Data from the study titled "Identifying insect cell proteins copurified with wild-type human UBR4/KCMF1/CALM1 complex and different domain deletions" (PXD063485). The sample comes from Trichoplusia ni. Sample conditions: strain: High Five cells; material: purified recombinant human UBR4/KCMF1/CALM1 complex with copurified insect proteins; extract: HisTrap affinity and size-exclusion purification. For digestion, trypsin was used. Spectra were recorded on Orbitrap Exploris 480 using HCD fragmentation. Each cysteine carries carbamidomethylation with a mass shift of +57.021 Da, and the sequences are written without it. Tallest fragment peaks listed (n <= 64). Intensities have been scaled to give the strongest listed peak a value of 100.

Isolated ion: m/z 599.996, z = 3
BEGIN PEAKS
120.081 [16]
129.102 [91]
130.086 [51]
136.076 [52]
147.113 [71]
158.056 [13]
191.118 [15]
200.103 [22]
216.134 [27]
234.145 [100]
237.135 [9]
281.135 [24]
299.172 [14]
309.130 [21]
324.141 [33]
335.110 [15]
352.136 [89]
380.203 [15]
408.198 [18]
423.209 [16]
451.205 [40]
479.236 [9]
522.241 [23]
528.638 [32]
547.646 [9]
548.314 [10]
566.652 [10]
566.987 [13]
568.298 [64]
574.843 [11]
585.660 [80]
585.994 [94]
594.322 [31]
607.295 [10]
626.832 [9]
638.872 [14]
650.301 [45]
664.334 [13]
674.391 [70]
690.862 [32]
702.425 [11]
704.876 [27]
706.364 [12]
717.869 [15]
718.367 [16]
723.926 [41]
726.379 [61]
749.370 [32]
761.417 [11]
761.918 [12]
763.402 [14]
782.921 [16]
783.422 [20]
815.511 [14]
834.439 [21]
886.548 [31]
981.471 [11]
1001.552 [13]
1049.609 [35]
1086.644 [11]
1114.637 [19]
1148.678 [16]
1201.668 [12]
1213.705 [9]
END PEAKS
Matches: {"[+43.0058]-GGGHVAQVYAIRQAISK": 0.85}
Formula: C78H128N26O23; Calculated mass: 1796.9646 Da; Intensity explained: 68%; Backbone bonds with an ion: 16 of 16; Protein: Small ribosomal subunit protein uS9 (LOC113500369, A0A7E5W8Z9); Residues: 86-102
Peaks accounted for: y2 234.145 | y1-H2O 129.102 | b4 352.136 | y1 147.113 | y12++ 674.391 | b14++ 726.379 | immonium Y 136.076 | y1-NH3 130.086 | b7 650.301 | y13++ 723.926 | b5 451.205 | y9 1049.609 | a4 324.141 | b8 749.370 | b13++ 690.862 | y14+++ 528.638 | precursor-NH3+++ 594.322 | y8 886.548 | y2-H2O 216.134 | b6 522.241 | int AQ 200.103 | b15++ isotope 783.422 | y10 1148.678 | b15++ 782.921 | b14-NH3++ isotope 718.367 | a5 423.209 | b14-NH3++ 717.869 | y11++ 638.872 | y7 815.511 | int VAQ 299.172 | b2 158.056 | y16+++ isotope 566.987 | y6 702.425 | y10++ 574.843 | y16+++ 566.652 | y15+++ 547.646 | int HV 237.135 | b12++ 626.832